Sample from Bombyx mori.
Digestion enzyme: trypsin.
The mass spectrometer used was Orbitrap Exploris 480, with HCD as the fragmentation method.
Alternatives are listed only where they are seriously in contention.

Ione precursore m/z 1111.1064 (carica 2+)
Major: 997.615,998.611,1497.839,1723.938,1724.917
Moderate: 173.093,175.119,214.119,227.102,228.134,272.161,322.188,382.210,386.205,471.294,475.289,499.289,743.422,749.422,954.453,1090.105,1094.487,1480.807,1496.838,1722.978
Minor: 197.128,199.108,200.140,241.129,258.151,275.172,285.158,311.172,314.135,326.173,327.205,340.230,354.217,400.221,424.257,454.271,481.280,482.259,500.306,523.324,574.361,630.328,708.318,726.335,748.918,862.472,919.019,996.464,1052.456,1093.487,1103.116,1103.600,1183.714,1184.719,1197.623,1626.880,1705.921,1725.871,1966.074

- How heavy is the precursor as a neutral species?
  2220.198 Da [(m/z − 1.00728) × 2].

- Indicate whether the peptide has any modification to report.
  No.

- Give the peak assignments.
  173.093 (b2) | 272.161 (b3) | 275.172 (y2) | 285.158 (int(AVN)) | 311.172 (int(PVN)) | 314.135 (int(EPS)) | 327.205 (int(VNL)) | 386.205 (b4) | 424.257 (int(VNLP)) | 471.294 (a5) | 475.289 (y4) | 481.280 (b5-H2O) | 482.259 (b5-NH3) | 499.289 (b5) | 523.324 (int(PVNLV)) | 574.361 (y5) | 748.918 (y14++) | 997.615 (y9) | 998.611 (y9 iso1) | 1183.714 (y11) | 1496.838 (y14) | 1705.921 (y16-NH3)

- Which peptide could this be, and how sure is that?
  TAVNLPEPSESVPVNLVTVQK
ID confidence: almost certain, 99%

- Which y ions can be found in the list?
  y2, y4, y5, y9, y11 and y14.

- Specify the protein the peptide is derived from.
  Arylphorin subunit alpha (A0A8R2C8Y4), residues 34 to 54.